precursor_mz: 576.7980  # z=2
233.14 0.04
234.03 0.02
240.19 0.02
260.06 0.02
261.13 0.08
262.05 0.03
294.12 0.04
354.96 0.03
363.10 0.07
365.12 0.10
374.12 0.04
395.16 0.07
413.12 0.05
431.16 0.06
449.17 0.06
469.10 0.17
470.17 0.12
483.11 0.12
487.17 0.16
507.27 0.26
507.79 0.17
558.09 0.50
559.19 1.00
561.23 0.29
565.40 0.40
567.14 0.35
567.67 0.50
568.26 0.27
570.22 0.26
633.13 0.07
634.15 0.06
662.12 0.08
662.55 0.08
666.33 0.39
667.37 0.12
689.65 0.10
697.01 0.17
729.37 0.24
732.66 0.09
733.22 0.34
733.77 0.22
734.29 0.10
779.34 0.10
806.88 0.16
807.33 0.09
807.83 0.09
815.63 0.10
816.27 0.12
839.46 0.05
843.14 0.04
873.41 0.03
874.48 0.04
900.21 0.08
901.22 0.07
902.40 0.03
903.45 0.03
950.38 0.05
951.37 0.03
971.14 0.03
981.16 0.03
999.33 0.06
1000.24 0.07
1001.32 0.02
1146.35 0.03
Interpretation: SDGNISALTFK - 0.99
Calculated mass: 1151.5823 Da
Precursor error: -0.7 ppm
Cleavages seen: 6 of 10
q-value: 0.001
Protein: Factor arrest protein 11 (FAR11, P53917)
Protein's organism: Saccharomyces cerevisiae
Peak labels: 260.06 b3, 294.12 y2, 374.12 b4, 395.16 y3, 469.10 b5-H2O, 487.17 b5, 561.23 y5-H2O, 567.67 p-H2O 2+, 666.33 y6, 667.37 y6 iso1, 779.34 y7, 950.38 y9, 951.37 y9 iso1

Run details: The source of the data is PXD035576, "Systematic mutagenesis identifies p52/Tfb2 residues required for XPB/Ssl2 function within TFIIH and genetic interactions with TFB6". Taxonomy: Saccharomyces cerevisiae. Experimental condition: material: Rad3-protein A immunoprecipitate (TFIIH) from whole-cell extract; medium: CSM minus leucine; extract: IgG pull-down, TEV elution, trypsin digest. The peptides result from digestion with trypsin. The peptides were measured on Orbitrap Eclipse. MS2 resolution: low (0.5 m/z tolerance).